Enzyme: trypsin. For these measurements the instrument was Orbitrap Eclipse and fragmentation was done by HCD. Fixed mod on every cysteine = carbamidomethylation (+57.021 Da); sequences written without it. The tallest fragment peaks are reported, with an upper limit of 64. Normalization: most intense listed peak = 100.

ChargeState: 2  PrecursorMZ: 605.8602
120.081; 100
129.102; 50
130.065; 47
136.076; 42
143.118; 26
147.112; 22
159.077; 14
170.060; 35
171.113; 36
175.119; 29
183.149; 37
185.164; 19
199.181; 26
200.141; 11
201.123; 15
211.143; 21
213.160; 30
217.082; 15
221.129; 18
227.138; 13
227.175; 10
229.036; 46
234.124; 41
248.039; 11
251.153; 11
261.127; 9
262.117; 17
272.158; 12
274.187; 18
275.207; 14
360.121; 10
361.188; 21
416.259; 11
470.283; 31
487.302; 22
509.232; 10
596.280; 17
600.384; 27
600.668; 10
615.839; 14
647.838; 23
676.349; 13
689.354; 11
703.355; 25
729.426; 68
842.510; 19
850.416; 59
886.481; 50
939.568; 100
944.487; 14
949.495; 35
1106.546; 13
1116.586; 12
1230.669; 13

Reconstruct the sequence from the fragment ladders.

The neutral mass calculated from the precursor m/z 605.8602 and charge 2+ is 1209.706 Da.

y ladder from the C-terminus, baseline water + proton = 19.018:
y1 175.119: +156.101 = R
y3 416.259: +241.140 = a mass that would fit L/I + Q
y4 487.302: +71.043 = A
y5 600.384: +113.082 = L/I
y6 729.426: +129.042 = E
y7 842.510: +113.084 = L/I
y8 939.568: +97.058 = P
From the last y ion to the whole peptide (MH+): 271.15 = a mass that would fit D + R

b ladder, read from the N-terminal end, beginning with a proton (1.007):
b2 171.113: +170.106 = a mass that would fit A + V, or G + L/I
b3 272.158: +101.045 = T

These singly charged ions give only part of the sequence: [gap 170.106]TPLELA[gap 241.140]R. L stands for leucine or isoleucine, which have the same mass.

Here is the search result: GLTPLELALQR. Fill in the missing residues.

The gap of 170.106 is GL, calculated 170.106.
The gap of 241.140 is LQ, calculated 241.143.
Calculated mass 1209.708 Da; observed 1209.706 Da.

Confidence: secure
Labelled peaks: 143.118 a2; 171.113 b2; 175.119 y1; 272.158 b3; 416.259 y3; 470.283 y8^2; 487.302 y4; 600.384 y5; 729.426 y6; 842.510 y7; 939.568 y8
Probable co-eluting peptide: NFVFWQDVR/2 at m/z 605.80, with 262.117 b2; 274.187 y2; 361.188 b3; 703.355 y5; 850.416 y6; 949.495 y7